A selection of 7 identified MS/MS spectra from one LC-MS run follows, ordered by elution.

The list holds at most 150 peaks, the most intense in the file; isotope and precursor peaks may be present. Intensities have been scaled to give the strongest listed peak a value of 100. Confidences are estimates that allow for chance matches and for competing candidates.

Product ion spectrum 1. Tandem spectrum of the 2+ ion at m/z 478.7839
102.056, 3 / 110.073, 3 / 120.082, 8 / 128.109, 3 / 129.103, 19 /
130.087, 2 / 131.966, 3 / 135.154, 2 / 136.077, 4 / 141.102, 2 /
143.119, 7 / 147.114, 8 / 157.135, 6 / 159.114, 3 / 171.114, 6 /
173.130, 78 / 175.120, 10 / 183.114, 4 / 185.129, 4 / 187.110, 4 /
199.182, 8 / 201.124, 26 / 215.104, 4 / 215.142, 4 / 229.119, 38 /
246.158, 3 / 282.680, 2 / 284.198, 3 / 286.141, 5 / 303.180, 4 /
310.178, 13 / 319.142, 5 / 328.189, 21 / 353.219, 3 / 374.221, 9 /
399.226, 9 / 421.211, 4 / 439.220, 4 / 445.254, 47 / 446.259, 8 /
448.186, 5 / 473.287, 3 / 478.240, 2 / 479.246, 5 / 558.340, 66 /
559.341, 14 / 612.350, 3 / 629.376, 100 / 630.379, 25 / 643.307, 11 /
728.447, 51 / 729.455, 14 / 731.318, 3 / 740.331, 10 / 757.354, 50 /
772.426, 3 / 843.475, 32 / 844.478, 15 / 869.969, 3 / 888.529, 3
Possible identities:
1. LDVALAQAR: 0.99
Explained intensity: 67%
What each peak is: 143.119: internal VA-CO; 157.135: internal AL-CO; 171.114: internal VA; 175.120: y1+; 185.129: internal AL; 187.110: internal DV-CO; 201.124: a2+; 215.104: internal DV; 229.119: b2+; 246.158: y2+; 284.198: internal VAL; 286.141: internal DVA; 310.178: b3-H2O+; 328.189: b3+; 374.221: y3+; 399.226: b4+; 445.254: y4+; 446.259: y4+ 13C; 558.340: y5+; 559.341: y5+ 13C; 612.350: y6-NH3+; 629.376: y6+; 630.379: y6+ 13C; 728.447: y7+; 729.455: y7+ 13C; 843.475: y8+; 844.478: y8+ 13C

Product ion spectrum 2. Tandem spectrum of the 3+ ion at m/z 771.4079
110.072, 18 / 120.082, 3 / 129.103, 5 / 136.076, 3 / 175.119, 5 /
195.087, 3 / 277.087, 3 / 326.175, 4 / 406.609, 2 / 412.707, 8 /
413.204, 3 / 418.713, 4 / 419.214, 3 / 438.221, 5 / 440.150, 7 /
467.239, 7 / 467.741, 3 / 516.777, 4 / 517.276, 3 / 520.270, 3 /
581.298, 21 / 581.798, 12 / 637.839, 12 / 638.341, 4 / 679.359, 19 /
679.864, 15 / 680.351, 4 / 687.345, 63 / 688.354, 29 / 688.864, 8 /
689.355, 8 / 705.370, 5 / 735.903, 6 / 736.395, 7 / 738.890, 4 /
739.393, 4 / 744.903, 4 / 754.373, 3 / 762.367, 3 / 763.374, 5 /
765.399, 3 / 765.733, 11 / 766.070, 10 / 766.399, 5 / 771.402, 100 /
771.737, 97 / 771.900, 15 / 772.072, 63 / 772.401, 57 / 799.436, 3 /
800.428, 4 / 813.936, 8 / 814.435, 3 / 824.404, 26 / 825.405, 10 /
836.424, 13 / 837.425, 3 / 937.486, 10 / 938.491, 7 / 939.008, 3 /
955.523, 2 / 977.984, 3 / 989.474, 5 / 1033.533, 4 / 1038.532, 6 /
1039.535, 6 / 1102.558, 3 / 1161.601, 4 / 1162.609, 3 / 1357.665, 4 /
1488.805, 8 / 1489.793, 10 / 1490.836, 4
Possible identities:
1. GHSRPLGMPVELTLHPSEQAR: 0.99
Explained intensity: 85%
What each peak is: 110.072: immonium H; 175.119: y1+; 195.087: b2+; 326.175: internal PVE; 412.707: y7++; 418.713: b8++; 419.214: b8++ 13C; 438.221: b4+; 467.239: b9++; 467.741: b9++ 13C; 516.777: b10++; 517.276: b10++ 13C; 581.298: b11++; 581.798: b11++ 13C; 637.839: b12++; 638.341: b12++ 13C; 679.359: b13-H2O++; 679.864: b13-H2O++ 13C; 687.345: y6+; 688.354: y6+ 13C; 689.355: y6+ 13C2; 705.370: b7+; 735.903: b14-H2O++; 736.395: b14-NH3++; 738.890: y13++; 739.393: y13++ 13C; 744.903: b14++; 765.399: precursor-H2O+++; 765.733: precursor-NH3+++; 766.070: precursor-NH3+++ 13C; 766.399: precursor-NH3+++ 13C2; 771.402: precursor+++; 771.737: precursor+++ 13C; 772.072: precursor+++ 13C2; 772.401: precursor+++ 13C3; 824.404: y7+; 825.405: y7+ 13C; 836.424: b8+; 837.425: b8+ 13C; 937.486: y8+; 938.491: y8+ 13C; 1038.532: y9+; 1039.535: y9+ 13C; 1161.601: b11+; 1162.609: b11+ 13C; 1488.805: b14+

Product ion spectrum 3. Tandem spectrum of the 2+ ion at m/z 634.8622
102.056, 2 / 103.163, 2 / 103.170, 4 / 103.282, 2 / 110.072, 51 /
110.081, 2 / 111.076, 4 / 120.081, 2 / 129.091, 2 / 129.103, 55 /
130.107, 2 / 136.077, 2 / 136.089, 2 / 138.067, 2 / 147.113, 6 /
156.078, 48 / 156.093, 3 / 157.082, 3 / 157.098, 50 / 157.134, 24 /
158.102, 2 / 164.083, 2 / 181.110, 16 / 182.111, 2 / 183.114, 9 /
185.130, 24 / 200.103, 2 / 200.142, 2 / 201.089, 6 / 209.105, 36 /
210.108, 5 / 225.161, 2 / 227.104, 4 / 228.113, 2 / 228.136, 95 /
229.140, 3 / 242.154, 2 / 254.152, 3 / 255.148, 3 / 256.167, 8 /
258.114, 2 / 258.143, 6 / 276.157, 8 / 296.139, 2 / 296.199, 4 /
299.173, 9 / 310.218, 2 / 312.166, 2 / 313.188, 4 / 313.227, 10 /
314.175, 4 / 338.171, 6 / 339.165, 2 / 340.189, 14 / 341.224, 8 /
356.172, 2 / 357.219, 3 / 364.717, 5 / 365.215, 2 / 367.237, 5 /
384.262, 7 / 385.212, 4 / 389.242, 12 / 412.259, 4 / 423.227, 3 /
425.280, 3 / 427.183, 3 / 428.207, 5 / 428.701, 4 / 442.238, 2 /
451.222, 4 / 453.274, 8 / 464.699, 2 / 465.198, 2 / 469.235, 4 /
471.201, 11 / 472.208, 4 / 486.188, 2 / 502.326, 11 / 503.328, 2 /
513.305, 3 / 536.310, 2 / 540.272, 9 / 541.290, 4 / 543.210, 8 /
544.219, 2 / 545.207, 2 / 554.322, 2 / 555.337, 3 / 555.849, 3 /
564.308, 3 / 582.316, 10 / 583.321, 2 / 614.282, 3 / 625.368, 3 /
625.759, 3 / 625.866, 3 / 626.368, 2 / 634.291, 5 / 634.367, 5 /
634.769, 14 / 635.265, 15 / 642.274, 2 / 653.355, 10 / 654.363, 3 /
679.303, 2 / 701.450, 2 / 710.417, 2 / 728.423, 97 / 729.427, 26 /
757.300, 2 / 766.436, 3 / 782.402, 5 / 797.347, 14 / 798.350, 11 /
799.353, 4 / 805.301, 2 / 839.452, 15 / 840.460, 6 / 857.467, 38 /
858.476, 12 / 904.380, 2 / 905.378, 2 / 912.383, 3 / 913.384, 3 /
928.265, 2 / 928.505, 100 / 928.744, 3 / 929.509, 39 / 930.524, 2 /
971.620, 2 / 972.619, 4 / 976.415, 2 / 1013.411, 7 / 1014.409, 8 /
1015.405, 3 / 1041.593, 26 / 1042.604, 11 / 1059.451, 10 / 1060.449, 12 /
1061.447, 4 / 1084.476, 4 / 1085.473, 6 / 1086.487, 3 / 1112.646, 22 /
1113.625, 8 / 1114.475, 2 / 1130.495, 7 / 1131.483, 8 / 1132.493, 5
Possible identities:
1. GVALAEPELIEK: 0.99
Explained intensity: 57%
What each peak is: 102.056: immonium E; 129.103: a2+; 130.107: a2+ 13C; 147.113: y1+; 157.098: b2+; 157.134: internal AL-CO; 158.102: b2+ 13C; 185.130: internal AL; 200.142: a3+; 201.089: internal AE; 227.104: internal EP; 228.136: b3+; 229.140: b3+ 13C; 256.167: internal ALA; 258.143: y2-H2O+; 276.157: y2+; 313.227: a4+; 314.175: internal LAE; 340.189: internal PEL; 341.224: b4+; 364.717: y6++; 365.215: y6++ 13C; 384.262: a5+; 385.212: internal ALAE; 389.242: y3+; 412.259: b5+; 427.183: internal AEPE; 453.274: internal PELI; 469.235: internal EPEL; 502.326: y4+; 503.328: y4+ 13C; 582.316: internal PELIE; 583.321: internal PELIE 13C; 710.417: y6-H2O+; 728.423: y6+; 729.427: y6+ 13C; 839.452: y7-H2O+; 840.460: y7-H2O+ 13C; 857.467: y7+; 858.476: y7+ 13C; 928.505: y8+; 929.509: y8+ 13C; 1041.593: y9+; 1042.604: y9+ 13C

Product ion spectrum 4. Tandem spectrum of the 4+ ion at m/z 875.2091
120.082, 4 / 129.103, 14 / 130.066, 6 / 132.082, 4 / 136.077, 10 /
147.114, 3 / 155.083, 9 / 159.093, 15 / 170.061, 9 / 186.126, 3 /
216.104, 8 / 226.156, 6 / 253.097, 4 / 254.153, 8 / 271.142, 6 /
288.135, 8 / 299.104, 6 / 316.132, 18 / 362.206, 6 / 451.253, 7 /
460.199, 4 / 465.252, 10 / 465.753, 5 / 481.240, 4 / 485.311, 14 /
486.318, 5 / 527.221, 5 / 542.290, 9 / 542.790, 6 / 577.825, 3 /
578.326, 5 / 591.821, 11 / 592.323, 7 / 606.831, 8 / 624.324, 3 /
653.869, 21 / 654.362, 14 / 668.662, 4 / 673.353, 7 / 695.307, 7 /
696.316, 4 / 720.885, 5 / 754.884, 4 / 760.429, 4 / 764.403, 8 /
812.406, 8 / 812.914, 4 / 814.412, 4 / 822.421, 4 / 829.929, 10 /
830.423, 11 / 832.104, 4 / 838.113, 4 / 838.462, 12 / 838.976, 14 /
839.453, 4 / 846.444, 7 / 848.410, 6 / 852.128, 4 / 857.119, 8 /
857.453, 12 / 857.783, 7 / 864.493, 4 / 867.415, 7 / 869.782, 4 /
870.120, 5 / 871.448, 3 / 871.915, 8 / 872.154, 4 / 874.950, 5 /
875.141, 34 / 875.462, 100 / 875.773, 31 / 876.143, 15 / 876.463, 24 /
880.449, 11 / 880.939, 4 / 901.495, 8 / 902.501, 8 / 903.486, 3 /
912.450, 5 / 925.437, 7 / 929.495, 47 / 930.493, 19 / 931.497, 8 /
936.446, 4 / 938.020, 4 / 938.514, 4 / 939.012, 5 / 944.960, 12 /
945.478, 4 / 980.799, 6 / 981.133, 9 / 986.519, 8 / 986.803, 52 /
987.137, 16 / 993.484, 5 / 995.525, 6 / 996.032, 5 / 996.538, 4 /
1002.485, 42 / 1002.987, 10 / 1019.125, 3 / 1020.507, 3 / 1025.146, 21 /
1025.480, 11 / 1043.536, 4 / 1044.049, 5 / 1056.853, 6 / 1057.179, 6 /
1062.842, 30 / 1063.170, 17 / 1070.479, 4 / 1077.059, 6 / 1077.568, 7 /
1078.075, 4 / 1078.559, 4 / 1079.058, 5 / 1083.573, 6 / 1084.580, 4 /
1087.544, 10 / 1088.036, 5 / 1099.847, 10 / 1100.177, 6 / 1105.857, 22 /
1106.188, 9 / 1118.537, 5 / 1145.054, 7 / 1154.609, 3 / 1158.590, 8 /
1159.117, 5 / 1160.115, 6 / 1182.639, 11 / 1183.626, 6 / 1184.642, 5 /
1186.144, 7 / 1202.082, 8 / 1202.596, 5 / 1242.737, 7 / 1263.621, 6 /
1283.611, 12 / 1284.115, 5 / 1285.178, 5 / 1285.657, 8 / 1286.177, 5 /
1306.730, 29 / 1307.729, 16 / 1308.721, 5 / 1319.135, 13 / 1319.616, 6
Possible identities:
1. KLRADDMVPGVYYDAQGVNVPVM[+15.9949]VEHLPLQK: 0.90
Explained intensity: 33%
What each peak is: 129.103: y1-H2O+; 136.077: immonium Y; 147.114: y1+; 226.156: b4-H2O++; 254.153: internal VPG; 271.142: internal GVN; 465.252: b8++; 465.753: b8++ 13C; 485.311: y4+; 486.318: y4+ 13C; 542.290: b10++; 542.790: b10++ 13C; 591.821: b11++; 592.323: b11++ 13C; 653.869: y11++; 673.353: b12++; 695.307: internal PGVYYD; 696.316: internal PGVYYD 13C; 754.884: b13++; 760.429: y13++; 812.406: b14++; 812.914: b14++ 13C; 838.462: y15++; 857.119: y23+++; 857.453: y23+++ 13C; 857.783: y23+++ 13C2; 864.493: y7+; 901.495: a8+; 902.501: a8+ 13C; 912.450: b8-NH3+; 929.495: b8+; 930.493: b8+ 13C; 931.497: b8+ 13C2; 938.020: y17++; 938.514: y17++ 13C; 939.012: y17++ 13C2; 986.519: y18-H2O++; 995.525: y18++; 996.032: y18++ 13C; 996.538: y18++ 13C2; 1077.059: y19++; 1077.568: y19++ 13C; 1078.075: y19++ 13C2; 1083.573: b10+; 1084.580: b10+ 13C; 1087.544: b20-H2O++; 1088.036: b20-H2O++ 13C; 1145.054: b21++; 1158.590: y20++; 1182.639: b11+; 1242.737: y11-CH4SO+; 1285.178: y23++; 1306.730: y11+; 1307.729: y11+ 13C

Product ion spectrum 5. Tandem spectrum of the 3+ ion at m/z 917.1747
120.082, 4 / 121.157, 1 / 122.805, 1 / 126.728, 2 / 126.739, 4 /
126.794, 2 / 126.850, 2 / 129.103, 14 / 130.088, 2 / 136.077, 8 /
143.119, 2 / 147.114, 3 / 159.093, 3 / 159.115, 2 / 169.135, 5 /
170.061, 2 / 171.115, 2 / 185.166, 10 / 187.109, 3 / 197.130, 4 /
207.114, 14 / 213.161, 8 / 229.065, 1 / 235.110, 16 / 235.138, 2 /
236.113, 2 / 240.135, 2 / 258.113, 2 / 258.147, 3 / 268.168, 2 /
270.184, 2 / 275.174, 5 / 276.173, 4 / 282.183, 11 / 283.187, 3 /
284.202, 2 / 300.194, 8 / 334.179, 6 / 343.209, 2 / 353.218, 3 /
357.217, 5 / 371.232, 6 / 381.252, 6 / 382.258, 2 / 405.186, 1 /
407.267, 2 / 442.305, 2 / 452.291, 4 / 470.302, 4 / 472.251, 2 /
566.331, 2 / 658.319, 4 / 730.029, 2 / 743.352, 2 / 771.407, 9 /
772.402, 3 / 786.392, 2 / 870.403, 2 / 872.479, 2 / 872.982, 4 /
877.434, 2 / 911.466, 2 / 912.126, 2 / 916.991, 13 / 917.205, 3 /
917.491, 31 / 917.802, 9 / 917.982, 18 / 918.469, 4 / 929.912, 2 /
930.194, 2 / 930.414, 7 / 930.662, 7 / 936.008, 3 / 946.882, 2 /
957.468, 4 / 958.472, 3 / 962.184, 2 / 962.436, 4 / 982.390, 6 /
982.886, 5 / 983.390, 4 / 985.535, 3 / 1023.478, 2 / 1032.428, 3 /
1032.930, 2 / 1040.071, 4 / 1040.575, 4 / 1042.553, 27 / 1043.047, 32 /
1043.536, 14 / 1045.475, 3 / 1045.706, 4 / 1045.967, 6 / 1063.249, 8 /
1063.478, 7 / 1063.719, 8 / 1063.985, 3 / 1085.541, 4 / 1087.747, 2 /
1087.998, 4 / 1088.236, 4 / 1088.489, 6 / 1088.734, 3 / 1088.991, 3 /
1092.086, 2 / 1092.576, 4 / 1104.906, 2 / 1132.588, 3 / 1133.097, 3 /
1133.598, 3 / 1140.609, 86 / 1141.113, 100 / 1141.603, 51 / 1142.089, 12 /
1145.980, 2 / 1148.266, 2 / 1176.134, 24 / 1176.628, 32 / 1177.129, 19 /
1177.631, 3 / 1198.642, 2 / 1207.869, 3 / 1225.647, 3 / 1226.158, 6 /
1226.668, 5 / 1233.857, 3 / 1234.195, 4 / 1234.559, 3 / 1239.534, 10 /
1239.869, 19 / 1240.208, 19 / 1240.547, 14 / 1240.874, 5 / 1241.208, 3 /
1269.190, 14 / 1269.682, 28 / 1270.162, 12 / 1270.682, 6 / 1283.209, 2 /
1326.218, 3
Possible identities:
1. VLSVAPVPGADRLYIIQADIGEEAPR: 0.99
Explained intensity: 49%
What each peak is: 136.077: immonium Y; 143.119: internal VA-CO; 159.115: internal SV-CO; 169.135: internal PV-CO; 171.115: internal VA; 185.166: a2+; 187.109: internal SV; 197.130: internal PV; 213.161: b2+; 240.135: internal SVA-H2O; 258.147: internal SVA; 268.168: internal VAP; 282.183: b3-H2O+; 283.187: b3-H2O+ 13C; 300.194: b3+; 343.209: y3+; 371.232: internal LSVA; 381.252: b4-H2O+; 382.258: b4-H2O+ 13C; 442.305: a5+; 452.291: b5-H2O+; 470.302: b5+; 472.251: y4+; 658.319: y6+; 771.407: y7+; 872.479: y15++; 872.982: y15++ 13C; 957.468: y9+; 958.472: y9+ 13C; 1042.553: y19++; 1043.047: y19++ 13C; 1085.541: y10+; 1092.086: y20++; 1140.609: y21++; 1141.113: y21++ 13C; 1176.134: y22++; 1176.628: y22++ 13C; 1177.129: y22++ 13C2; 1177.631: y22++ 13C3; 1225.647: y23++; 1226.158: y23++ 13C; 1226.668: y23++ 13C2; 1269.190: y24++; 1269.682: y24++ 13C

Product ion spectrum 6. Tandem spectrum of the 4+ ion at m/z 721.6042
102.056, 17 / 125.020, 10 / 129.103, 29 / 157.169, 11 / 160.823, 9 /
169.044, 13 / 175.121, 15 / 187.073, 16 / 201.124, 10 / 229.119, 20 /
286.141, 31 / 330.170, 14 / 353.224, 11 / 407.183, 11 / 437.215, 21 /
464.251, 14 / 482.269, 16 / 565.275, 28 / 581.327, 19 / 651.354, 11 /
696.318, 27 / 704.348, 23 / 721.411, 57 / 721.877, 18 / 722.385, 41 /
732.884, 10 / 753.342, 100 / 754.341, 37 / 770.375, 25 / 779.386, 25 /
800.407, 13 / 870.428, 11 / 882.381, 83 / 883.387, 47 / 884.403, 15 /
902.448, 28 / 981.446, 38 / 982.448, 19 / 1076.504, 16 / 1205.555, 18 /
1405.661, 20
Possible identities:
1. EGVITVEEAKGMETTLDVVEGMQFDR: 0.90
Explained intensity: 61%
What each peak is: 102.056: a1+; 175.121: y1+; 187.073: b2+; 201.124: internal TV; 229.119: internal VE; 286.141: b3+; 330.170: internal TVE; 437.215: y3+; 482.269: b5-H2O+; 565.275: y4+; 581.327: b6-H2O+; 696.318: y5+; 753.342: y6+; 754.341: y6+ 13C; 779.386: b15-H2O++; 882.381: y7+; 883.387: y7+ 13C; 902.448: b17++; 981.446: y8+; 982.448: y8+ 13C

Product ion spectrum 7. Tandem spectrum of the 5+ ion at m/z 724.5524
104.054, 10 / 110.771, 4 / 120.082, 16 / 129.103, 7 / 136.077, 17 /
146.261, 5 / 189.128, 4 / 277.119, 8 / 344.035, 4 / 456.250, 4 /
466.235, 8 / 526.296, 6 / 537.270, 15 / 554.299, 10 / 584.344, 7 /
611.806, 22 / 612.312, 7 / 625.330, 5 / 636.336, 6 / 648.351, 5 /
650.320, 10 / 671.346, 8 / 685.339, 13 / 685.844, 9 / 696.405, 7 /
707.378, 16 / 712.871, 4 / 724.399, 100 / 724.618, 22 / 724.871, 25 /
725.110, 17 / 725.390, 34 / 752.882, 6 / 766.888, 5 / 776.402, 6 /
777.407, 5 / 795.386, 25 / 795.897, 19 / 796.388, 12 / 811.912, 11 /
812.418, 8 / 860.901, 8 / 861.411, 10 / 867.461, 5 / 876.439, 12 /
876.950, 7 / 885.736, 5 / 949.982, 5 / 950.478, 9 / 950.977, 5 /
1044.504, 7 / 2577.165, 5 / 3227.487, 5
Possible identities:
1. MIIGRDHAGVGDFYGMFEAQEIFDRIPYADGK: 0.90
Explained intensity: 36%
What each peak is: 104.054: immonium M; 120.082: immonium F; 129.103: y1-H2O+; 136.077: immonium Y; 277.119: internal FE; 554.299: b11++; 611.806: b12++; 612.312: b12++ 13C; 650.320: y6+; 685.339: b13++; 685.844: b13++ 13C; 766.888: b14++; 776.402: y13++; 795.386: b15++; 811.912: y14++; 812.418: y14++ 13C; 860.901: b16++; 876.439: y15++; 949.982: y16++; 950.478: y16++ 13C; 950.977: y16++ 13C2

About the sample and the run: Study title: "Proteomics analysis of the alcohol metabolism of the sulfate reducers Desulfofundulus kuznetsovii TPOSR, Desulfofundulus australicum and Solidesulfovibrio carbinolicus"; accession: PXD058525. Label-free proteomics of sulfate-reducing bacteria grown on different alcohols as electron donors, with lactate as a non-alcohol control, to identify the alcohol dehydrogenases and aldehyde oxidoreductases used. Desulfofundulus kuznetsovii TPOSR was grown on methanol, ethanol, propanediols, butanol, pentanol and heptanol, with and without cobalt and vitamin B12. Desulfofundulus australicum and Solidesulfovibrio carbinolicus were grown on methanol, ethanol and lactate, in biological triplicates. Sample details: material: cells; genotype: wild type; treatment: electron donor: ethanol; dose: 20 mM; medium: sulfate basal medium with cobalt and vitamin B12; time: mid-exponential phase. The proteins underwent trypsin digestion. The peptide ions were fragmented by HCD; the mass spectrometer was Orbitrap Exploris 480.